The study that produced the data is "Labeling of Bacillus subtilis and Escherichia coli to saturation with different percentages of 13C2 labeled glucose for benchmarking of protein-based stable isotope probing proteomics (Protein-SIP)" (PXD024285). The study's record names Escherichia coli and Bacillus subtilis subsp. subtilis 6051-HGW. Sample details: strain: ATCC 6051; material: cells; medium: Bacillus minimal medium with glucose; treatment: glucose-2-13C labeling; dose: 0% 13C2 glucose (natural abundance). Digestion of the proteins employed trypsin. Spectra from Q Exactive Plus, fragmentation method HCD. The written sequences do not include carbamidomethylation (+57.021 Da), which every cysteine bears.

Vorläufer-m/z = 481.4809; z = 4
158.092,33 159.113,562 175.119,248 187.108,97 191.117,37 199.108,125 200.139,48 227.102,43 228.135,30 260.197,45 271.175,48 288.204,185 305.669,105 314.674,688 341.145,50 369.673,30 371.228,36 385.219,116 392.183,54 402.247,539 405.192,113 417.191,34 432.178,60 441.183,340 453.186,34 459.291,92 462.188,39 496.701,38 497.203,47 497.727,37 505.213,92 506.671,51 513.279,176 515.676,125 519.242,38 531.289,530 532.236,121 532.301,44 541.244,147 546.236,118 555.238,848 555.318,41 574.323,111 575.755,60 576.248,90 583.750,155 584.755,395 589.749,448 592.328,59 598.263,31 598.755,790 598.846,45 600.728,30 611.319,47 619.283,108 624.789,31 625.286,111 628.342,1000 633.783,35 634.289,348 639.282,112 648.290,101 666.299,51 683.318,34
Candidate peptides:
1) SVEELVADLDSVPENIR with a calcium ion in place of two protons (+37.947 Da); the site is not settled 0.90
Source protein: Superoxide dismutase [Mn] (sodA, P54375) | Protein's organism: Bacillus subtilis | Neutral mass: 1921.894 Da
Fragment matches: y1-NH3 158.09, a2 159.11, y1 175.12, b2 187.11, internal-PE-CO 199.11, internal-NI-CO 200.14, internal-PE 227.10, internal-NI 228.14, y2-NH3 271.18, y2 288.20, y5-H2O²⁺ 305.67, y5²⁺ 314.67, internal-PEN 341.15, y3-NH3 385.22, y3 402.25, y4-H2O 513.28, y4 531.29, y10-NH3²⁺ 589.75, y10²⁺ 598.26, y5-NH3 611.32, y5 628.34, y11²⁺ 633.78, y12²⁺ 683.32